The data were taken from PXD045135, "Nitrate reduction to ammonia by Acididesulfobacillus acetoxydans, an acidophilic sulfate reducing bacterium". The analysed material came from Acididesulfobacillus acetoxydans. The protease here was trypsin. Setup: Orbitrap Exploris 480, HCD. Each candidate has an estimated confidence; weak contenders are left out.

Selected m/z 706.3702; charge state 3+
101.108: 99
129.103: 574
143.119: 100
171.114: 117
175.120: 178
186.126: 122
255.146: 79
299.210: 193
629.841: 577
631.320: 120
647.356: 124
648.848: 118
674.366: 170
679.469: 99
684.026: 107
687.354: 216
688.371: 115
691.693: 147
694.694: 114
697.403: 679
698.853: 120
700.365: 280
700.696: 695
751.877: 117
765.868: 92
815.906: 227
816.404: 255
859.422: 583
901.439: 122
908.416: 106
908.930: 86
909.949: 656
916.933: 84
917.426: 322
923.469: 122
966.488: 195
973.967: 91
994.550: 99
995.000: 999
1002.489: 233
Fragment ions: 175.120 (y1), 631.320 (y6), 629.841 (y11++), 751.877 (y13++), 815.906 (y14++), 909.949 (y16++), 966.488 (y17++), 995.000 (y18++), 186.126 (b2), 299.210 (b3), 859.422 (b8), 687.354 (b12++), 923.469 (b17++), 255.146 (y2-NH3), 901.439 (y16-NH3++), 101.108 (a1), 700.365 (prec-H2O+++), 700.696 (prec-NH3+++), 143.119 (int GI-CO), 171.114 (int GI), 816.404 (y14++ iso1)
Best match: KGITSQEDLMNRINTGSPR
Probability correct: 0.99
Other contenders: none
PTMs: none | Molecular formula: C86H149N29O31S | Calculated monoisotopic mass: 2116.0695 Da | Precursor error: +9.1 ppm | Matched intensity: 64% | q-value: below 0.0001 | Source protein: Uncharacterized protein (DEACI_1135, A0A8S0WF03) | Location: 45-63 | Protein's organism: Acididesulfobacillus acetoxydans | Precursor neutral mass: 2116.089 Da